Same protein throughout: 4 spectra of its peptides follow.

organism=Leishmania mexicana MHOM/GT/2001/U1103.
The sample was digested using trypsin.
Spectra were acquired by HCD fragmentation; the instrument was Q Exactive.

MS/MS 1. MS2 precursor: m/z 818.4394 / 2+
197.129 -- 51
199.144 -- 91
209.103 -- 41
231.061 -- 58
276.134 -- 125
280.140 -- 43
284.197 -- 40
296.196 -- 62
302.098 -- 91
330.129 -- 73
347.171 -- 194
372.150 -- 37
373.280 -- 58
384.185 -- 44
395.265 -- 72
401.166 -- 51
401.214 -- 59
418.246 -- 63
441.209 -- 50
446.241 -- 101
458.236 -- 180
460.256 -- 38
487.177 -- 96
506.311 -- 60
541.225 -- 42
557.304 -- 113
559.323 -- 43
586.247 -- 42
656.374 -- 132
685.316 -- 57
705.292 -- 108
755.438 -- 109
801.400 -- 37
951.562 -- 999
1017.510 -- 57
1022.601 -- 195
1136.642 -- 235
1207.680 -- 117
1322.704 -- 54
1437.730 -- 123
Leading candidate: VVDDANAPVVVVGPER
Confidence: 99%
Next best: none
Identified fragments:
mz,ion
401.214,y3+
458.236,y4+
557.304,y5+
656.374,y6+
755.438,y7+
951.562,y9+
1022.601,y10+
1136.642,y11+
1207.680,y12+
1322.704,y13+
1437.730,y14+
199.144,b2+
685.316,b7+
384.185,y3-NH3+
441.209,y4-NH3+
197.129,internal PV
231.061,internal DD
296.196,internal PVV
302.098,internal DDA
330.129,internal VDD
372.150,internal DANA
395.265,internal PVVV
401.166,internal VDDA

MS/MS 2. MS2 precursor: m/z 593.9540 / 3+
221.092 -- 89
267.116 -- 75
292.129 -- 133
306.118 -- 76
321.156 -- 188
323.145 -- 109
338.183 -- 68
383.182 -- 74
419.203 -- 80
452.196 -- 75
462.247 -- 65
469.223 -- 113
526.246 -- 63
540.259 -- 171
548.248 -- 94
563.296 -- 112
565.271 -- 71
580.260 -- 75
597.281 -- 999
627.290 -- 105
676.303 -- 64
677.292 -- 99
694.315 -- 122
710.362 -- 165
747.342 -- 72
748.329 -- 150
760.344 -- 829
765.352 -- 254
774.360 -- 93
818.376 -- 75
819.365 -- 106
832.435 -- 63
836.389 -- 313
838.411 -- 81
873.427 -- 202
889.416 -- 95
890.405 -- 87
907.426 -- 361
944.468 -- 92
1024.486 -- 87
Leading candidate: QGHLEEAAALYGAMYR
Confidence: 99%
Next best: none
Identified fragments:
mz,ion
338.183,y2+
469.223,y3+
540.259,y4+
597.281,y5+
760.344,y6+
873.427,y7+
944.468,y8+
323.145,b3+
565.271,b5+
694.315,b6+
765.352,b7+
383.182,b7++
836.389,b8+
907.426,b9+
321.156,y2-NH3+
452.196,y3-NH3+
580.260,y5-NH3+
306.118,b3-NH3+
419.203,b4-NH3+
548.248,b5-NH3+
676.303,b6-H2O+
677.292,b6-NH3+
747.342,b7-H2O+
748.329,b7-NH3+
818.376,b8-H2O+
819.365,b8-NH3+
889.416,b9-H2O+
890.405,b9-NH3+
221.092,internal YG
292.129,internal YGA

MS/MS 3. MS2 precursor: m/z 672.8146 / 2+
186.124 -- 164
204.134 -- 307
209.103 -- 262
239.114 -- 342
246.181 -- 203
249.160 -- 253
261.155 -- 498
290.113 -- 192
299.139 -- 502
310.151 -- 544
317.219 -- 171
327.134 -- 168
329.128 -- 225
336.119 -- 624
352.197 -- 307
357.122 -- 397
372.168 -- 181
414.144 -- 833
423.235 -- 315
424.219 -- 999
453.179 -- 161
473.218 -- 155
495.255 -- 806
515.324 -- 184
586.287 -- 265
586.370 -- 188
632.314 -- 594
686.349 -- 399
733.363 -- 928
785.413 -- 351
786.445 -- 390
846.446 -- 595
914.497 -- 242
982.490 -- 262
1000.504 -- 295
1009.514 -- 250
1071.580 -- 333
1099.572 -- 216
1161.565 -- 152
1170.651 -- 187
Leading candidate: GDYYLTHAYGGK
Confidence: 99%
Next best: none
Identified fragments:
mz,ion
204.134,y2+
261.155,y3+
424.219,y4+
495.255,y5+
632.314,y6+
733.363,y7+
846.446,y8+
1009.514,y9+
336.119,b3+
186.124,y2-H2O+
310.151,internal THA
352.197,internal LTH
372.168,internal HAY
423.235,internal LTHA
473.218,internal THAY

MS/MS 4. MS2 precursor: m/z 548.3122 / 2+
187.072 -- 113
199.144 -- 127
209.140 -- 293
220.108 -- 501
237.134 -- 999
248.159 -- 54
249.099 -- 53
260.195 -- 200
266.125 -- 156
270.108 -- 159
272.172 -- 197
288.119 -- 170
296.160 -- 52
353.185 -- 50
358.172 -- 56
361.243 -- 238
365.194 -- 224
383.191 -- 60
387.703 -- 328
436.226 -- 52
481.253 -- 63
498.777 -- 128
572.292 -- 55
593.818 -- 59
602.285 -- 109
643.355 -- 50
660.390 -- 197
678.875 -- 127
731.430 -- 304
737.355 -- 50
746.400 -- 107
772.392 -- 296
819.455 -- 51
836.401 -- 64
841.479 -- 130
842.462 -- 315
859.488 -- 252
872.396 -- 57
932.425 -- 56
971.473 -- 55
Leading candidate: VHQALGETLK
Confidence: 99%
Next best: none
Identified fragments:
mz,ion
260.195,y2+
361.243,y3+
660.390,y6+
731.430,y7+
859.488,y8+
498.777,y9++
237.134,b2+
365.194,b3+
436.226,b4+
841.479,y8-H2O+
842.462,y8-NH3+
209.140,a2+
187.072,internal GE
266.125,internal HQ
270.108,internal GET-H2O
288.119,internal GET

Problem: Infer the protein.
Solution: Tetratricopeptide repeat protein 29 (LMXM_25_1920, E9AXS4).

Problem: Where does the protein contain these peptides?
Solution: VVDDANAPVVVVGPER (117-132), QGHLEEAAALYGAMYR (257-272), VHQALGETLK (293-302), GDYYLTHAYGGK (461-472).

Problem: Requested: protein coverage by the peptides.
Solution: Out of 494 residues, 54; that is 11%.